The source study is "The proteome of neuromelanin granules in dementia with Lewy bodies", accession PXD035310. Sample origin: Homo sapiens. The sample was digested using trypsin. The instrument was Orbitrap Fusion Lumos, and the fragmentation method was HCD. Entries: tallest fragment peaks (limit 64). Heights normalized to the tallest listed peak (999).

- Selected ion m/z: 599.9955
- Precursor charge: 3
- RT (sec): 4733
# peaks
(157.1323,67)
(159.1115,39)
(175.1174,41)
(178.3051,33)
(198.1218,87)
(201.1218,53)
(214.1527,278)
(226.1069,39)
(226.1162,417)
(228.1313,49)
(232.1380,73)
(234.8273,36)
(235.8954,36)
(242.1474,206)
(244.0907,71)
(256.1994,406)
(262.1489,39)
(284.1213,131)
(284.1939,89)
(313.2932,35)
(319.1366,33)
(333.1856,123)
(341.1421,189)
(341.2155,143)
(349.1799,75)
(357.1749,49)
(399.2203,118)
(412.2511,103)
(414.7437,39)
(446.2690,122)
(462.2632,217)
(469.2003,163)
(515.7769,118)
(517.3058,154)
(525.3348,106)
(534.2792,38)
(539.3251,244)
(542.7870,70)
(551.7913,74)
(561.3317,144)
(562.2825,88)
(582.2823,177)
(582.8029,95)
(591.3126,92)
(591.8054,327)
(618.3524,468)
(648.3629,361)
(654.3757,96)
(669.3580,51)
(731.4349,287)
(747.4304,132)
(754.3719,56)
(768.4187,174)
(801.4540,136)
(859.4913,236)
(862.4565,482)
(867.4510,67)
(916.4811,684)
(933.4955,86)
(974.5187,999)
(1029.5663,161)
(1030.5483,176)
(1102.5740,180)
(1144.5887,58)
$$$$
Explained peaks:
862.4565	y8
648.3629	y6
214.1527	a2
462.2632	y4
242.1474	b2
341.1421	internal ENP
1030.5483	y10
768.4187	b7
561.3317	y5
341.2155	b3
747.4304	y7
284.1213	internal PAD
515.7769	y10++
525.3348	b5
412.2511	b4
654.3757	b6
284.1939	internal IVA
933.4955	y9
349.1799	y3
1144.5887	y11
357.1749	internal IEN
175.1174	y1
262.1489	y2
Proposed peptide: (+57.02)-AIVAIENPADVSVISSR (65%)
Measured neutral mass: 1796.965 Da